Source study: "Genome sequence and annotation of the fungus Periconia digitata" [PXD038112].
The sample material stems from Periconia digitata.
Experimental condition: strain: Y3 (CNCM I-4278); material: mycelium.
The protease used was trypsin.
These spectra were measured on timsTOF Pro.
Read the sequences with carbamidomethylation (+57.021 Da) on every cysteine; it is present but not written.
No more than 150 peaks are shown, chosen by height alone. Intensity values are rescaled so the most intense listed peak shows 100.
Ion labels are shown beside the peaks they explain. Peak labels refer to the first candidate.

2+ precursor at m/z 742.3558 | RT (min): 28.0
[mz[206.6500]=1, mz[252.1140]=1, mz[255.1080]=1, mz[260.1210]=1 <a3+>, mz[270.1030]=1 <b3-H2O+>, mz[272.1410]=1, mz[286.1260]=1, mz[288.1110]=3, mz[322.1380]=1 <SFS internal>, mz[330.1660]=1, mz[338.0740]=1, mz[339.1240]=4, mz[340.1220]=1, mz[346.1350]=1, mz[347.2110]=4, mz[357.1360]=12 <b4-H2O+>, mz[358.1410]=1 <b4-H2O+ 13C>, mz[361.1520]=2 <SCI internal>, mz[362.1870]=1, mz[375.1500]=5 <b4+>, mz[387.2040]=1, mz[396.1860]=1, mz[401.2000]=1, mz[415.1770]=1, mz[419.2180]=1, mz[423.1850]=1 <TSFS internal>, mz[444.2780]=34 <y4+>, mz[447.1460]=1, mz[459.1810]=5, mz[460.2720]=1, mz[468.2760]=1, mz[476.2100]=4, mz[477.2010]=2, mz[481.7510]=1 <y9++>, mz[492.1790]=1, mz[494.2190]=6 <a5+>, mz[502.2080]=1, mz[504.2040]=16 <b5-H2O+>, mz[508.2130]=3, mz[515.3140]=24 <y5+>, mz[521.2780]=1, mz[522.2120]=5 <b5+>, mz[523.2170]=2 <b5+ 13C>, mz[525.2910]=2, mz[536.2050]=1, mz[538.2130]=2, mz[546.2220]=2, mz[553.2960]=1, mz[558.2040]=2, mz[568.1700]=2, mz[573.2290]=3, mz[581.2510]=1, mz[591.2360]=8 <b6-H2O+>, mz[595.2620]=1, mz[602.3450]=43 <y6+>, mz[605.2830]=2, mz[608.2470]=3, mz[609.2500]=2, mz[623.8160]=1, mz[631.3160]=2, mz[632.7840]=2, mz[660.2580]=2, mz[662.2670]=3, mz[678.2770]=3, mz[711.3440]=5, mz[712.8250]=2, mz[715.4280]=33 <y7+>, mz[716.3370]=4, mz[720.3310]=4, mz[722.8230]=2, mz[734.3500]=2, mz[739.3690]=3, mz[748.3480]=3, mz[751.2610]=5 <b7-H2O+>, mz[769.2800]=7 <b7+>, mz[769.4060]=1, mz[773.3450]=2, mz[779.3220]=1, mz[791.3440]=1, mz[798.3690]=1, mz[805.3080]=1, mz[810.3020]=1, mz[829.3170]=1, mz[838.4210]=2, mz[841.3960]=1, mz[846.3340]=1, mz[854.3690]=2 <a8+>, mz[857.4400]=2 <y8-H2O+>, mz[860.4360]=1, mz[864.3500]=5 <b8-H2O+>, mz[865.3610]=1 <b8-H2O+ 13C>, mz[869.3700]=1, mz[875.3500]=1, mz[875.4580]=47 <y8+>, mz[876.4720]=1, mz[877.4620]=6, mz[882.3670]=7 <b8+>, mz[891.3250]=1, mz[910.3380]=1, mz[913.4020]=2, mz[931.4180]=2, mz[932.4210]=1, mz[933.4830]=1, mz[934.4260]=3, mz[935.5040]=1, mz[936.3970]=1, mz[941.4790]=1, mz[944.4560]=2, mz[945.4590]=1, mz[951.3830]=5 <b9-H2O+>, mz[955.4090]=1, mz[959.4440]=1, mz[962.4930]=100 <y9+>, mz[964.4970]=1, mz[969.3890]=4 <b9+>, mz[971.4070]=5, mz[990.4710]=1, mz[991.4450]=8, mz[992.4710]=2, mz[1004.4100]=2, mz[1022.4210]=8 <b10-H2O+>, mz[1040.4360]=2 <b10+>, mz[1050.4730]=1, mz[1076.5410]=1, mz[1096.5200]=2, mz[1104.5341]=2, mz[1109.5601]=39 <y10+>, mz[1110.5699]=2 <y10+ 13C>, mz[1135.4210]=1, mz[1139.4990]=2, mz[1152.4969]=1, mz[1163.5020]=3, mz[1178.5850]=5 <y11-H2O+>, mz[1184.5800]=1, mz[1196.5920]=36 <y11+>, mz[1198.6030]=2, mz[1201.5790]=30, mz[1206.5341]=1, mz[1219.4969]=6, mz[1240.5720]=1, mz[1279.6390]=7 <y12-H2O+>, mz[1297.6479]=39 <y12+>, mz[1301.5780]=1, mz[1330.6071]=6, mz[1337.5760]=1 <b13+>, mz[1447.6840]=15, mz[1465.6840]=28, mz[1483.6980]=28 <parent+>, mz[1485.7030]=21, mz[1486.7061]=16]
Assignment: DATSFSCISAPTVK
How sure: 99%
Modified residues: only the fixed ones; Theoretical neutral mass: 1482.7024 Da; Error: -3.6 ppm; Explained intensity: 64%; Backbone bonds with an ion: 10 of 13; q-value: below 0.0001; Organism: Periconia digitata; Stretches of unproven order: D1-A2, P11-V13